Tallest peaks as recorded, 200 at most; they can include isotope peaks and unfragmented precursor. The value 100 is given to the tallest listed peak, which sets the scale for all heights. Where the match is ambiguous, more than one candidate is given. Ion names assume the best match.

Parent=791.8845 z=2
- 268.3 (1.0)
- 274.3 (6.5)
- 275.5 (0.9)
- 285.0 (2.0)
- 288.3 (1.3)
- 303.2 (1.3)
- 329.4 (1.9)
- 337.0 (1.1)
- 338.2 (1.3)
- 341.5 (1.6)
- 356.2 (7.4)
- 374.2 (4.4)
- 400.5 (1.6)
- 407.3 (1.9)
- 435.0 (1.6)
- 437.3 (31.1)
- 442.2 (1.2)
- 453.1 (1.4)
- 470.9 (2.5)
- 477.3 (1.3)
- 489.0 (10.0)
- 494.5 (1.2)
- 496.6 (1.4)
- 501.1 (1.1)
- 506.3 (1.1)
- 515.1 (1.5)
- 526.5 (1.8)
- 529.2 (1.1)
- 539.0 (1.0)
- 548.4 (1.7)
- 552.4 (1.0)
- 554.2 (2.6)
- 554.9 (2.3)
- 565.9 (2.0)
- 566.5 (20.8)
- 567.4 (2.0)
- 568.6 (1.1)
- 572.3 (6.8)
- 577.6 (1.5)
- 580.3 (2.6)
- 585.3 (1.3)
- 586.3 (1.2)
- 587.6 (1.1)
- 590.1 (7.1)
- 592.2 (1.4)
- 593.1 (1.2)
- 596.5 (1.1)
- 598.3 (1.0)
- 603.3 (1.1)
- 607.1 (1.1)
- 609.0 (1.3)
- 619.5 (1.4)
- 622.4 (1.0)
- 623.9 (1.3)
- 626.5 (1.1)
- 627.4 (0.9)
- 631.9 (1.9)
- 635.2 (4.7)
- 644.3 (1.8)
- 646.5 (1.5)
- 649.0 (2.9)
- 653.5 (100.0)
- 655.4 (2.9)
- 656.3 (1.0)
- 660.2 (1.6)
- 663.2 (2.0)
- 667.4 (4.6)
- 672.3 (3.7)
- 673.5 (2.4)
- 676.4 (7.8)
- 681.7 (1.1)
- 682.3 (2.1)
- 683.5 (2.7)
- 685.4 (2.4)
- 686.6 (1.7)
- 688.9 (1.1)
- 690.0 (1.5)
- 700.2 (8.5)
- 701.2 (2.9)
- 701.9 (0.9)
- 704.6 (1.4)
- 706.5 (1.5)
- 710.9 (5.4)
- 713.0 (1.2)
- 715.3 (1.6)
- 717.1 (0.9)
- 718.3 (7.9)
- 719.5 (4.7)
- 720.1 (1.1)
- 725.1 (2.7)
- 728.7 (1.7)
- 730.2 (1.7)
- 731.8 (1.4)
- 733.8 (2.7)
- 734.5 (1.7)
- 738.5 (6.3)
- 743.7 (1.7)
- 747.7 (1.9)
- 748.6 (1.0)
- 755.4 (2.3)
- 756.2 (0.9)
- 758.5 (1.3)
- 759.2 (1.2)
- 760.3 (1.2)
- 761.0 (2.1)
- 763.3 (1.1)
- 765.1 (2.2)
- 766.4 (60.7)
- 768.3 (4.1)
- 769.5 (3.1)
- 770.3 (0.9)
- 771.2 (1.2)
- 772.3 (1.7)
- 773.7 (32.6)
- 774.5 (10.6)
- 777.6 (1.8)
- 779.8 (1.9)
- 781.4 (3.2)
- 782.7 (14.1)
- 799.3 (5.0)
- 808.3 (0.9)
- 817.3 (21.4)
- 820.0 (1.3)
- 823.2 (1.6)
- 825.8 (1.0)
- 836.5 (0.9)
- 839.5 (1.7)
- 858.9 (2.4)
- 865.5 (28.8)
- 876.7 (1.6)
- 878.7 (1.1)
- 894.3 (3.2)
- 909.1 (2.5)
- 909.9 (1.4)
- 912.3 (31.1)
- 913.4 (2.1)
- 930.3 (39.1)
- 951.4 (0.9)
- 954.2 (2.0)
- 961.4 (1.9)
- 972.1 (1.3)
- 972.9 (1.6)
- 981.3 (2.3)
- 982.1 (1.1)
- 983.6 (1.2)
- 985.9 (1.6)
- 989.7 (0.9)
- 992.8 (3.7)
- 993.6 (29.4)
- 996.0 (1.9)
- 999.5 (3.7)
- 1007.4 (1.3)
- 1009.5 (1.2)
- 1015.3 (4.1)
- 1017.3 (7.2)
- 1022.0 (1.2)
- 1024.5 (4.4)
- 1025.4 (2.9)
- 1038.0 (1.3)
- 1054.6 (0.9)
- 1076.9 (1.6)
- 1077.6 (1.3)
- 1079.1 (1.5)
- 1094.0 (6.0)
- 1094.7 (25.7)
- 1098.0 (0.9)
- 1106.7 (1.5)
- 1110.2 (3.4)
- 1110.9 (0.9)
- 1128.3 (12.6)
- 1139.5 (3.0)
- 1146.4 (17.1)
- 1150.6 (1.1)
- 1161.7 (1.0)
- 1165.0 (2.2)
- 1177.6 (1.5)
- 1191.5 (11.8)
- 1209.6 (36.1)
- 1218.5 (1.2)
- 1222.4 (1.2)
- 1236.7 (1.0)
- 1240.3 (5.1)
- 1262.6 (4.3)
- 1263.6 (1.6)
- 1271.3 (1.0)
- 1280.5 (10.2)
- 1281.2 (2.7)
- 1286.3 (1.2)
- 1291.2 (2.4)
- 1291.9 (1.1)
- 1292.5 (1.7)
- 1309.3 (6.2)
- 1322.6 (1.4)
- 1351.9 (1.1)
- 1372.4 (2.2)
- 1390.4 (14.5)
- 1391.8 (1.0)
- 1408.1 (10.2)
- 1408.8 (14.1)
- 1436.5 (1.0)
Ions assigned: 274.3 (y2+); 356.2 (b5-H2O+); 374.2 (b5+); 437.3 (y3+); 489.0 (b6+); 566.5 (y4+); 567.4 (y4+ isotope); 572.3 (b7-H2O+); 653.5 (y5+); 676.4 (y12++); 700.2 (b8-H2O+); 718.3 (b8+); 719.5 (b8+ isotope); 766.4 (y6+); 782.7 (p-H2O++); 799.3 (b9-H2O+); 817.3 (b9+); 865.5 (y7+); 930.3 (b10+); 993.6 (y8+); 999.5 (b11-H2O+); 1017.3 (b11+); 1094.7 (y9+); 1146.4 (b12+); 1191.5 (y10-H2O+); 1209.6 (y10+); 1262.6 (y11-H2O+); 1263.6 (y11-H2O+ isotope); 1280.5 (y11+); 1408.8 (b14+)
Assignment: SGSAADTQVISEYVR, 99%
Theoretical neutral mass: 1581.7635 Da
Error: -5.7 ppm
Cleavages seen: 12 of 14
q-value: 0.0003
Organism: Oryza sativa
Measured neutral mass: 1581.754 Da
Residues the ladder does not order: S1-S3

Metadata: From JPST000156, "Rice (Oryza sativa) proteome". Biological source: Oryza sativa. For digestion, trypsin was used. Instrument | LTQ Orbitrap. Fragments were measured at unit resolution, so match them within 0.5 m/z.